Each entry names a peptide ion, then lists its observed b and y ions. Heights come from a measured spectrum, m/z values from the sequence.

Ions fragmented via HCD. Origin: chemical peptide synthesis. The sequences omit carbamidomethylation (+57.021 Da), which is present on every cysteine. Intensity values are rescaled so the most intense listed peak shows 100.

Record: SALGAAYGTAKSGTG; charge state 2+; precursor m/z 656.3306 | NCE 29
159.076 33 b2+
177.087 9 y2+
234.108 1 y3+
272.160 17 b3+
321.140 2 y4+
329.182 20 b4+
400.219 31 b5+
421.206 2 y9++
449.235 25 y5+
456.725 2 y10++
471.256 27 b6+
492.243 1 y11++
520.273 23 y6+
520.754 1 y12++
568.291 9 b13++
577.296 14 y13++
621.320 19 y7+
634.320 10 b7+
678.342 100 y8+
691.341 2 b8+
792.389 2 b9+
841.405 90 y9+
863.426 2 b10+
912.442 65 y10+
983.479 18 y11+
1040.501 43 y12+
1078.553 3 b12+
1135.574 4 b13+
1153.585 5 y13+

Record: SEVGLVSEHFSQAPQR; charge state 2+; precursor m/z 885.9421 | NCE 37
175.119 25 y1+
217.082 76 b2+
303.178 3 y2+
316.150 14 b3+
373.172 43 b4+
400.230 39 y3+
471.267 25 y4+
485.746 15 y8++
486.256 20 b5+
543.267 2 b10++
585.324 2 b6+
593.784 6 y10++
599.326 10 y5+
643.318 7 y11++
686.358 49 y6+
699.860 3 y12++
728.371 7 y13++
777.905 4 y14++
833.426 62 y7+
938.458 4 b9+
970.485 61 y8+
1085.526 3 b10+
1099.528 24 y9+
1186.560 100 y10+
1285.628 54 y11+
1398.712 6 y12+
1455.734 24 y13+
1554.802 4 y14+

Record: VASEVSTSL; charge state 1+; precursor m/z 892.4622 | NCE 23
387.187 58 b4+
486.256 100 b5+
506.282 21 y5+
573.288 30 b6+
674.336 48 b7+
722.357 19 y7+
761.368 44 b8+

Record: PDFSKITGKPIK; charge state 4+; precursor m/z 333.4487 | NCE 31
147.113 92 y1+
179.128 55 y3++
213.087 80 b2+
215.143 28 y6+++
243.176 2 y4++
260.197 47 y2+
271.687 4 y5++
288.145 1 b5++
322.211 25 y6++
344.687 3 b6++
357.250 100 y3+
360.155 34 b3+
373.569 4 y10+++
423.721 2 b8++
442.800 3 y8++
447.187 19 b4+
485.345 6 y4+
486.316 8 y9++
487.769 2 b9++
542.366 26 y5+
559.850 2 y10++
575.282 9 b5+
643.414 42 y6+
688.366 2 b6+
756.498 17 y7+

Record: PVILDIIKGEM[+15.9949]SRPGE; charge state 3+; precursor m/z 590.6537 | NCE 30
148.060 11 y1+
197.128 34 b2+
302.135 8 y3+
310.213 20 b3+
423.297 3 b4+
458.236 1 y4+
503.735 14 y9++
538.324 11 b5+
545.268 4 y5+
560.277 15 y10++
616.819 14 y11++
651.408 5 b6+
674.332 42 y12++
692.303 5 y6+
730.874 100 y13++
787.416 15 y14++
821.346 3 y7+
836.951 3 y15++
878.367 28 y8+
1006.462 12 y9+
1119.546 4 y10+